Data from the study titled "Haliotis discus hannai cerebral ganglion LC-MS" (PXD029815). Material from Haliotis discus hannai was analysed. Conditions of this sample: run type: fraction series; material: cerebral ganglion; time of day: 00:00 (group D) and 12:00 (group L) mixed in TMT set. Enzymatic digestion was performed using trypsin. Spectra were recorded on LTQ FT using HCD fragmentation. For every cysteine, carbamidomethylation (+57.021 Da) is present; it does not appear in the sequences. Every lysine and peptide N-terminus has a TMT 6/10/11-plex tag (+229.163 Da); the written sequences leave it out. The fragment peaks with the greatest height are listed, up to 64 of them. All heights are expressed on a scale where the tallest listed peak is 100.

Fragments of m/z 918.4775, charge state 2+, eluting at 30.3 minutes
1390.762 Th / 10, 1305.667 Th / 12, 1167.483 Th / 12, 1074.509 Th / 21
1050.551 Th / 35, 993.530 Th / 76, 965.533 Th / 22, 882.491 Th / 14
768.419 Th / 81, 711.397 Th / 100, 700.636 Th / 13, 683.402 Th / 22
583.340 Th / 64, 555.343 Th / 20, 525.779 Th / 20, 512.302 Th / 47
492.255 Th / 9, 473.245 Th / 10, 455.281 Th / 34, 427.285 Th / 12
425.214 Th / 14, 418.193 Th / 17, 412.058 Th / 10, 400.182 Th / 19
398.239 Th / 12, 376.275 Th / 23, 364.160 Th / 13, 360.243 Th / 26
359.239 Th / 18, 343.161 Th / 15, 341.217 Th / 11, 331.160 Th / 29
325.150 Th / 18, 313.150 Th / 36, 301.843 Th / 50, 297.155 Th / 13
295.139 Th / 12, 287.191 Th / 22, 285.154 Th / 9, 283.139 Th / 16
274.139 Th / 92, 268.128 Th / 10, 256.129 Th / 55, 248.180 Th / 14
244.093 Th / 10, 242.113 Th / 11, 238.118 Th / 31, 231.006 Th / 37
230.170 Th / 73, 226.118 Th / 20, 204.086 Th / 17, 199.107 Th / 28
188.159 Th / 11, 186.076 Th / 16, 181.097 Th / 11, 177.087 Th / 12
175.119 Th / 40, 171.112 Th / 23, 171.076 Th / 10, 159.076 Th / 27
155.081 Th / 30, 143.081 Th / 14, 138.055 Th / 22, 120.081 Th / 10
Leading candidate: GPAGAQGPQGPTGLSGPTG
Assignment confidence: confident
Not ruled out: none in contention
PTMs: only the fixed ones; Calculated mass: 1834.9376 Da; Error: +1.5 ppm; Explained intensity: 66%; Cleavages seen: 13 of 18; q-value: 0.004; From protein: Type I collagen (A0A3G1ZIU1); Residues: 739-757; Precursor neutral mass: 1834.940 Da; Specificity: one end was not made by the enzyme
Peak identities:
1390.762 Th / 10 ?, 1305.667 Th / 12 b13, 1167.483 Th / 12 ?, 1074.509 Th / 21 ?
1050.551 Th / 35 b10, 993.530 Th / 76 b9, 965.533 Th / 22 a9, 882.491 Th / 14 ?
768.419 Th / 81 b7, 711.397 Th / 100 b6, 700.636 Th / 13 ?, 683.402 Th / 22 a6
583.340 Th / 64 b5, 555.343 Th / 20 a5, 525.779 Th / 20 ?, 512.302 Th / 47 b4
492.255 Th / 9 ?, 473.245 Th / 10 ?, 455.281 Th / 34 b3, 427.285 Th / 12 a3
425.214 Th / 14 PAGAQ internal, 418.193 Th / 17 y5, 412.058 Th / 10 ?, 400.182 Th / 19 y5-H2O
398.239 Th / 12 ?, 376.275 Th / 23 ?, 364.160 Th / 13 ?, 360.243 Th / 26 ?
359.239 Th / 18 ?, 343.161 Th / 15 SGPT internal, 341.217 Th / 11 ?, 331.160 Th / 29 y4
325.150 Th / 18 ?, 313.150 Th / 36 y4-H2O, 301.843 Th / 50 ?, 297.155 Th / 13 PAGA internal
295.139 Th / 12 ?, 287.191 Th / 22 b1, 285.154 Th / 9 ?, 283.139 Th / 16 QGP internal
274.139 Th / 92 y3, 268.128 Th / 10 ?, 256.129 Th / 55 y3-H2O, 248.180 Th / 14 ?
244.093 Th / 10 ?, 242.113 Th / 11 SGP internal, 238.118 Th / 31 ?, 231.006 Th / 37 ?
230.170 Th / 73 cleaved tag, 226.118 Th / 20 PQ internal, 204.086 Th / 17 ?, 199.107 Th / 28 PT internal
188.159 Th / 11 ?, 186.076 Th / 16 ?, 181.097 Th / 11 PT-H2O internal, 177.087 Th / 12 y2
175.119 Th / 40 ?, 171.112 Th / 23 GL internal, 171.076 Th / 10 ?, 159.076 Th / 27 y2-H2O
155.081 Th / 30 GP internal, 143.081 Th / 14 ?, 138.055 Th / 22 ?, 120.081 Th / 10 ?